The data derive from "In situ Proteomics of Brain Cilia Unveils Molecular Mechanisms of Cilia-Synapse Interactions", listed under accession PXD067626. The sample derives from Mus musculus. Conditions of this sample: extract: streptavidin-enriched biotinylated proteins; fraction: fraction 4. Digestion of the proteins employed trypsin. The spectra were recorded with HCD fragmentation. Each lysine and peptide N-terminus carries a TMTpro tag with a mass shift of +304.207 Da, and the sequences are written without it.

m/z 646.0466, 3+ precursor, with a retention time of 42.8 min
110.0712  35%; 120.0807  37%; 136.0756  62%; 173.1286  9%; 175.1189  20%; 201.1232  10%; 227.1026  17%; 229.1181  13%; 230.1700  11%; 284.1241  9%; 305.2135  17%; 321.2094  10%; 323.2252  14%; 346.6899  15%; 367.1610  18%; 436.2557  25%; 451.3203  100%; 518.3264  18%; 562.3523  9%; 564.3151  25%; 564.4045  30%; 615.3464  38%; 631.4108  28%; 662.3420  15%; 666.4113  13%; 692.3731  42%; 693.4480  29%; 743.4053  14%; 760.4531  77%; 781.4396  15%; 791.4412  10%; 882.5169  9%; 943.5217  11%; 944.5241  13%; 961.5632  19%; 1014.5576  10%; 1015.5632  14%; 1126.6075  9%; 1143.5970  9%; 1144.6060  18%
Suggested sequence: GGVLEPEGTVEIK
P(correct): 99%
Alternatives: none
Source protein: Acetyl-CoA carboxylase 2 (Acacb, E9Q4Z2)
Position in protein: 2216-2228
Taxon: Mus musculus
Residues whose order the peaks leave open: G1-V3, P6-V10
Ion assignments: 451.32 = y1, 760.45 = b5, 564.40 = y2, 693.45 = y3, 631.41 = b4, 518.33 = b3, 305.21 = whole tag, 284.12 = internal PEG, 1126.61 = b9-H2O